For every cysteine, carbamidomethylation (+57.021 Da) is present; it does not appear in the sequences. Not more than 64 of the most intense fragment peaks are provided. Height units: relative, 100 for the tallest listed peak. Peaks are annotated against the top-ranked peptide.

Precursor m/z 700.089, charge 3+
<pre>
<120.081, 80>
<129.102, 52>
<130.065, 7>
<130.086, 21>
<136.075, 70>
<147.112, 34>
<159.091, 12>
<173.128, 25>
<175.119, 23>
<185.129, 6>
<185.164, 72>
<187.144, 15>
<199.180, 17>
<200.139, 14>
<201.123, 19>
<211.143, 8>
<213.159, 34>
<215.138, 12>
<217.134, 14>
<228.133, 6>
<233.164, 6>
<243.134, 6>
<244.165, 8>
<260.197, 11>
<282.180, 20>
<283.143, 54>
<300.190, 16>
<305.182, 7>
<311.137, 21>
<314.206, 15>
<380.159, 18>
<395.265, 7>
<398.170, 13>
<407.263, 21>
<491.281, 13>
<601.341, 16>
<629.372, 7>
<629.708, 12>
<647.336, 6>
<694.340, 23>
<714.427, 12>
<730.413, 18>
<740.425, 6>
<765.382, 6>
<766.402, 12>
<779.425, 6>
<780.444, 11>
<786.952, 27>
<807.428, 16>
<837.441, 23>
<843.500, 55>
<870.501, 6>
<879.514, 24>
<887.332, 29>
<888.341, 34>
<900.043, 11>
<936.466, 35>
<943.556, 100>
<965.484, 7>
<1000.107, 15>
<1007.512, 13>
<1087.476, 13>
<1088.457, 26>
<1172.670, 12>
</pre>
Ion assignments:
| m/z | ion |
|---|---|
| 120.081 | immonium F |
| 129.102 | y1-H2O |
| 130.086 | y1-NH3 |
| 147.112 | y1 |
| 173.128 | internal-LS-CO |
| 185.164 | a2 |
| 201.123 | internal-LS |
| 213.159 | b2 |
| 260.197 | y2 |
| 282.180 | b3-H2O |
| 300.190 | b3 |
| 314.206 | internal-LSI |
| 395.265 | b4-H2O |
| 407.263 | y3 |
| 629.372 | y16^3 |
| 629.708 | y16^3 isotope |
| 730.413 | y12^2 |
| 786.952 | y13^2 |
| 843.500 | y14^2 |
| 900.043 | y15^2 |
| 943.556 | y16^2 |
| 1000.107 | y17^2 |
Match: VLSILISRKPEQIVDFLK
Confidence: very high
Could also be: n/a
PTMs: none | Elemental formula: C98H168N24O26 | Calculated monoisotopic mass: 2097.2562 Da | Matched intensity: 50% | Protein match: Serine/threonine-protein phosphatase 6 regulatory subunit 3 (PPP6R3, Q5H9R7) | Measured neutral mass: 2097.245 Da | Order not shown by the fragments: S7-D15

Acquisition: Taxon: Homo sapiens. Sample details: run type: fraction series; strain: HEK293; material: cells; dose: 1 mg peptide; fraction: 06. The sample was digested using trypsin. Fragmentation = HCD.